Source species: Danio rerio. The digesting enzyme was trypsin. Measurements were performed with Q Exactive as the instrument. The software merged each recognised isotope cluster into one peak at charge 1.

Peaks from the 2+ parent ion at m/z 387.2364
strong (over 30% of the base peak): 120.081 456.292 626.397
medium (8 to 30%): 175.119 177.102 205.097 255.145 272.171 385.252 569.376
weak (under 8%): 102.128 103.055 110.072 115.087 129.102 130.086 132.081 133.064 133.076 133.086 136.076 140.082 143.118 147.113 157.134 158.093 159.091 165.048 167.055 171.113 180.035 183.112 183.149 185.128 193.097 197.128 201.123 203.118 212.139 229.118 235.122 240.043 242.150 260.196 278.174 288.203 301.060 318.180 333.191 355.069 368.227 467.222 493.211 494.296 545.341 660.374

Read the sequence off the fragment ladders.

For the precursor at m/z 387.2364 in charge state 2+, the neutral mass is 772.458 Da.

y ions: C-terminus first, starting mass water plus a proton (19.018):
y1 175.119: +156.101 = R
y2 272.171: +97.052 = P
y3 385.252: +113.081 = L/I
y4 456.292: +71.040 = A
y5 569.376: +113.084 = L/I
y6 626.397: +57.021 = G
Going from the last y ion to the whole peptide (MH+): 147.07 = F

Starting from a proton (1.007), the b series reads from the N-terminus:
b2 205.097: +204.090 = a gap, perhaps F + G
b3 318.180: +113.083 = L/I

Matched peptide: FGIALPR. Calculated mass: 772.460 Da. The mass differences alone cannot distinguish L from I.

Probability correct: 0.99
Peak identities: immonium F at 120.08, int(GI-CO) at 143.12, int(IA-CO) at 157.13, y1-NH3+ at 158.09, int(GI) at 171.11, y1+ at 175.12, a2+ at 177.10, int(IA) at 185.13, b2+ at 205.10, int(GIA) at 242.15, y2-NH3+ at 255.15, y2+ at 272.17, b3+ at 318.18, y3-NH3+ at 368.23, y3+ at 385.25, y4+ at 456.29, y5+ at 569.38, y6+ at 626.40